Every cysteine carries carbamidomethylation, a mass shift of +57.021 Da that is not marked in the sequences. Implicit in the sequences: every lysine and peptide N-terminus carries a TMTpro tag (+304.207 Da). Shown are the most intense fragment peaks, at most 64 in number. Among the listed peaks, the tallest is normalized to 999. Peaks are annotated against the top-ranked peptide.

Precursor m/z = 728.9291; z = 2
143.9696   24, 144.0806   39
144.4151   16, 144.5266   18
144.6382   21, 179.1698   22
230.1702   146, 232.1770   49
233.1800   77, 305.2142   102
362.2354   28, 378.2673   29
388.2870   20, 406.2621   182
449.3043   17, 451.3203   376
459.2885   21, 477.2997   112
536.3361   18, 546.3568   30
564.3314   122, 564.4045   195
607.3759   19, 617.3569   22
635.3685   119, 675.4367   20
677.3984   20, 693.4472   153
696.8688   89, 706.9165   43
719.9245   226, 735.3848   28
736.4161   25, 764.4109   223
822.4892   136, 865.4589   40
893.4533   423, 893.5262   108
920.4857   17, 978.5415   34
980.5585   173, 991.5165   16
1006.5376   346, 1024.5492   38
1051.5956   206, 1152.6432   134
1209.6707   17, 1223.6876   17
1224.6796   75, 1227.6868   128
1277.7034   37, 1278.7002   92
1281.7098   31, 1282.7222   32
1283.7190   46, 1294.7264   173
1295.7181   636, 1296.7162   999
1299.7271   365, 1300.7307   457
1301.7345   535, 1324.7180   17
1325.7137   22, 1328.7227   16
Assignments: 451.3203: y1 +K, 564.4045: y2 +I, 693.4472: y3 +E, 822.4892: y4 +E, 893.5262: y5 +A, 980.5585: y6 +S, 1051.5956: y7 +A, 406.2621: b1 +T, 477.2997: b2 +A, 564.3314: b3 +S, 635.3685: b4 +A, 764.4109: b5 +E, 893.4533: b6 +E, 1006.5376: b7 +I, 675.4367: y3-H2O, 459.2885: b2-H2O, 617.3569: b4-H2O, 378.2673: a1, 449.3043: a2, 536.3361: a3, 607.3759: a4, 736.4161: a5, 865.4589: a6, 978.5415: a7, 719.9245: parent-H2O²⁺, 305.2142: intact tag
Proposed sequence: TASAEEIK
Certainty: 0.99
Other possibilities: none close
Modified residues: only the fixed ones
Monoisotopic mass: 1455.8430 Da
Intensity explained: 43%
Bonds covered: 7 of 7
From protein: Phospholipase A-2-activating protein (Plaa, P27612)
Protein positions: 304-311
Observed mass: 1455.844 Da

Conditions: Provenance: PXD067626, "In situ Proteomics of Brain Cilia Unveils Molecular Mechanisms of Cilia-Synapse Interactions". Species of origin: Mus musculus. Experimental condition: extract: streptavidin-enriched biotinylated proteins; fraction: fraction 3. Enzymatic digestion was performed using trypsin. Ion dissociation was performed by HCD.